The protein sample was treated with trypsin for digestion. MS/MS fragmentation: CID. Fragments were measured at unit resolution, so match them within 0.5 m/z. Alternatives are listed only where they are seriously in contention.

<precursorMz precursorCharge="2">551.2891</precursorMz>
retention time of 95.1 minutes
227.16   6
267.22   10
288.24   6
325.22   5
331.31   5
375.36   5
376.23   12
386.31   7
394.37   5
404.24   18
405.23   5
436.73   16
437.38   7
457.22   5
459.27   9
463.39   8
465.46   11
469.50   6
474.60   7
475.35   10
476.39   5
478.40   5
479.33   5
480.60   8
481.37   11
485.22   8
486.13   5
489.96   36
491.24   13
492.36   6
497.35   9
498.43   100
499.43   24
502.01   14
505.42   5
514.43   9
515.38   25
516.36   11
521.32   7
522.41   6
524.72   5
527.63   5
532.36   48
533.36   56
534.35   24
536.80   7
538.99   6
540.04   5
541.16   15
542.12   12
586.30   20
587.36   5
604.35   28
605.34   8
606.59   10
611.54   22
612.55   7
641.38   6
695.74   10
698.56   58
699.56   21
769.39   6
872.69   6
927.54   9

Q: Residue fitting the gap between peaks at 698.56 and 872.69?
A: The separation is 174.13, consistent with cysteine (C) with propionamide at residue mass 174.05.

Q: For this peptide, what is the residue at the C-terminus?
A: That is arginine (R).

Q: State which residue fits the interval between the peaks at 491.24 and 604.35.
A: The peaks are 113.11 apart, matching leucine or isoleucine (L/I) with residue mass 113.08.

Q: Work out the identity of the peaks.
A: 288.24 [y2], 498.43 [y4], 611.54 [y5], 698.56 [y6], 872.69 [y7], 465.46 [y8^2], 404.24 [b4], 491.24 [b5], 604.35 [b6], 927.54 [b9], 481.37 [y4-NH3], 386.31 [b4-H2O], 586.30 [b6-H2O], 376.23 [a4], 405.23 [b4 isotope], 499.43 [y4 isotope], 587.36 [b6-H2O isotope], 605.34 [b6 isotope], 612.55 [y5 isotope], 699.56 [y6 isotope]

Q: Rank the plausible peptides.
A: DGGC[Propionamide]SLPILR
Probability correct: 90%

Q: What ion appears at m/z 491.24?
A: That's b5 at m/z 491.24, in other words the first 5 residues (DGGCS), charge 1+.

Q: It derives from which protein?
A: Latent-transforming growth factor beta-binding protein 4 (LTBP4, Q8N2S1), residues 415 to 424.

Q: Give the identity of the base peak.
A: m/z 498.43 is assigned as y4, that is, the last 4 residues (PILR), charge 1+.

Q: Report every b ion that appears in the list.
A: b4, b5, b6 and b9.